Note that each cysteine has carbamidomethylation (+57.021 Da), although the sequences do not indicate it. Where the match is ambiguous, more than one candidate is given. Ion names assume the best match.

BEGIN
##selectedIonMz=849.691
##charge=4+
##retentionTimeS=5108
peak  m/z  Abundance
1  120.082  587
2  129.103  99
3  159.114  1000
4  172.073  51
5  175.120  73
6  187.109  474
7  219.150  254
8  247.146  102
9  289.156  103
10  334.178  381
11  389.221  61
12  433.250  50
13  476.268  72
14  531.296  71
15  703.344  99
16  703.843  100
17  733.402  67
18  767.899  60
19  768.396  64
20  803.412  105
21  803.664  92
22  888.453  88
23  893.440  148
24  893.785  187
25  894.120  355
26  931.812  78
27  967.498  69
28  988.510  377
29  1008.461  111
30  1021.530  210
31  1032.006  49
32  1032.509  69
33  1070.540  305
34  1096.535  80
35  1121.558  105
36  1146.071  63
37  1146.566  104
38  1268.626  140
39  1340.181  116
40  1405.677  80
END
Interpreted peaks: 175.120 -> y1 +R, 476.268 -> y4 +MAV, 733.402 -> y7 +GSI, 893.440 -> y8 +C, 1008.461 -> y9 +D, 1121.558 -> y10 +L, 1268.626 -> y11 +F, 1405.677 -> y12 +H, 703.344 -> y12++, 888.453 -> y15++ +IEK, 967.498 -> y17++ +SA, 1032.006 -> y18++ +E, 1096.535 -> y19++ +E, 1146.071 -> y20++ +V, 1340.181 -> y23++ +PYK, 893.785 -> y23+++, 988.510 -> y26+++ +GNL, 1021.530 -> y27+++ +V, 1070.540 -> y28+++ +F, 187.109 -> b2 +SV, 334.178 -> b3 +F, 433.250 -> b4 +V, 159.114 -> a2, 172.073 -> int(GN), 219.150 -> int(VF-CO), 247.146 -> int(VF), 389.221 -> int(PYK), 120.082 -> imm F, 703.843 -> y12++ isotope, 894.120 -> y23+++ isotope, 1032.509 -> y18++ isotope, 1146.566 -> y20++ isotope
Proposed peptide: SVFVGNLPYKVEESAIEKHFLDCGSIMAVR
P(correct): 0.99
Formula: C152H239N39O45S2
Matched intensity: 90%
Precursor neutral mass: 3394.735 Da
Stretches of unproven order: S1-V2, G5-L7, P8-K10, S14-A15, I16-K18, G24-I26, M27-V29

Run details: Biological source: Homo sapiens. Sample conditions: extract: whole proteome; method: triplex SILAC (light/medium/heavy), basic reversed-phase fractionation, Q Exactive; silac mix: light DMSO, medium lenalidomide 1 uM, heavy lenalidomide 10 uM; fraction: 22. The digestion used trypsin. Fragmentation = HCD.